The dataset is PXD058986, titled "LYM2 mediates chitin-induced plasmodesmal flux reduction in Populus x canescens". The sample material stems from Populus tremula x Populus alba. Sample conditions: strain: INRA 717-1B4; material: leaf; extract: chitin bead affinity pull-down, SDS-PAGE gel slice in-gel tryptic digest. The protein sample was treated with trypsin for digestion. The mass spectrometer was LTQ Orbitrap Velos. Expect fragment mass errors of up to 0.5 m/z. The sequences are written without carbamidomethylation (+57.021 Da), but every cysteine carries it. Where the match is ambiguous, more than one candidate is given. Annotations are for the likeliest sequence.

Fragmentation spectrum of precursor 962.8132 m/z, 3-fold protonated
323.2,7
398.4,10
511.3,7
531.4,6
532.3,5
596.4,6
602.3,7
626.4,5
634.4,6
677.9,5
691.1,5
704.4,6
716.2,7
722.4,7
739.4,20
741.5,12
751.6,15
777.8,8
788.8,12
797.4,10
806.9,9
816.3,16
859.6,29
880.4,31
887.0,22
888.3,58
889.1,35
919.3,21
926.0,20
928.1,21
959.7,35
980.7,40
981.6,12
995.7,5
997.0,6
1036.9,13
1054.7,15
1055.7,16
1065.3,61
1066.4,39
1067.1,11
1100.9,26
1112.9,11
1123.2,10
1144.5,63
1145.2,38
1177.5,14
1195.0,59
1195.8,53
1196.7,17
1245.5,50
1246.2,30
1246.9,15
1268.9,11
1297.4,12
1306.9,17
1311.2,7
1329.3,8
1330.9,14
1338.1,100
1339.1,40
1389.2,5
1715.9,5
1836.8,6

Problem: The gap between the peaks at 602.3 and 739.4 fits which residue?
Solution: Observed difference: 137.1. Matching residue: histidine (H). Residue mass: 137.1.

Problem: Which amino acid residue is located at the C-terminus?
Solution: R, that is, arginine.

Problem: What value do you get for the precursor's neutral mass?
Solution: 2885.418 Da, obtained as 3 × (m/z − 1.00728).

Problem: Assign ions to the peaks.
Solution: y4 (531.4); y5 +A (602.3); y6 +H (739.4); y9 +SEV (1054.7); y12^2+ +GGV (634.4); y13^2+ +S (677.9); y14^2+ +M[Oxidation] (751.6); y15^2+ +E (816.3); y16^2+ +S (859.6); y17^2+ +G (888.3); y20^2+ +IAI (1036.9); y21^2+ +G (1065.3); y22^2+ +A (1100.9); y23^2+ +S (1144.5); y24^2+ +T (1195.0); y25^2+ +T (1245.5); y27^2+ +GQ (1338.1); b4 (398.4); y6-NH3 (722.4); y15-H2O^2+ (806.9); b8-NH3 (741.5); b9-H2O (797.4); b19-H2O (1715.9)

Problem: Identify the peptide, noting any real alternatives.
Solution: LVGQTTSAGIAIGSEM[Oxidation]SGGVSEVHAENLR (99%)

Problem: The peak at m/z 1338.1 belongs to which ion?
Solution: The identity of the m/z 1338.1 peak is y27^2+: the last 27 residues (GQTTSAGIAIGSEMSGGVSEVHAENLR), charge 2+.

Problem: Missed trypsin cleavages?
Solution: No missed sites.

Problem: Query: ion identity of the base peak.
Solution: The signal at m/z 1338.1 corresponds to y27^2+, namely the last 27 residues (GQTTSAGIAIGSEMSGGVSEVHAENLR), charge 2+.

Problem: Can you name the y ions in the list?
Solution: y4, y5, y6, y9, y12, y13, y14, y15, y16, y17, y20, y21, y22, y23, y24, y25 and y27.